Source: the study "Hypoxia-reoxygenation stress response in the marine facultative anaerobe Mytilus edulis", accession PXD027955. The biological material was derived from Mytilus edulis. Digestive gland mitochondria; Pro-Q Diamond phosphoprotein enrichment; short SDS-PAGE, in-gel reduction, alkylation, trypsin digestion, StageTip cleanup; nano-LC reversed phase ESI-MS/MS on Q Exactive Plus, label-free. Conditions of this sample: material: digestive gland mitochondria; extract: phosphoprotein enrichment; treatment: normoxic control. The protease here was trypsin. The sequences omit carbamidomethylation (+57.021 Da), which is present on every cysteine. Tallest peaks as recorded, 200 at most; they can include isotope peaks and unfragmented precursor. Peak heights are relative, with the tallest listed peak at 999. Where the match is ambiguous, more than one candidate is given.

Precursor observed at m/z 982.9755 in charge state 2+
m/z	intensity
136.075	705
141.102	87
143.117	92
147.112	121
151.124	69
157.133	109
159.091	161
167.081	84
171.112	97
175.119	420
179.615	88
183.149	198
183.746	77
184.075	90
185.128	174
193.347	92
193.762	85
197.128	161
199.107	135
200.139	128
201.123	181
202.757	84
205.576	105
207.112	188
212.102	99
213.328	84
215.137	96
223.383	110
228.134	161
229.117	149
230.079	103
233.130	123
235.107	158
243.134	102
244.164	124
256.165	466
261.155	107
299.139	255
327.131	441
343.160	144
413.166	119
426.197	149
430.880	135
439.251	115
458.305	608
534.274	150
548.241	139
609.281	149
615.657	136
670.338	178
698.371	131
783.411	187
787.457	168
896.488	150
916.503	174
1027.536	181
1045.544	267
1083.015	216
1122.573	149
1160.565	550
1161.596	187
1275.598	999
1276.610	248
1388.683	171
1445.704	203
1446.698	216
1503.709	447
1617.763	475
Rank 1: SFIDNLDDEETLDALVR (confidence 0.99)
Mods: none
Formula: C84H133N21O33
Theoretical neutral mass: 1963.9375 Da
Precursor error: -0.5 ppm
Backbone bonds with an ion: 10 of 16
Source protein: Globin domain-containing protein (MEDL_56554, A0A8S3UTP8)
Residues: 124-140
Organism: Mytilus edulis
Order taken from the database: S1-F2, D4-N5, T11-D13, A14-V16
Marked peaks: 175.119: y1+ | 207.112: a2+ | 235.107: b2+ | 343.160: internal-IDN | 458.305: y4+ | 787.457: y7+ | 916.503: y8+ | 1027.536: y9-H2O+ | 1045.544: y9+ | 1160.565: y10+ | 1275.598: y11+ | 1276.610: y11+ iso1 | 1388.683: y12+ | 1617.763: y14+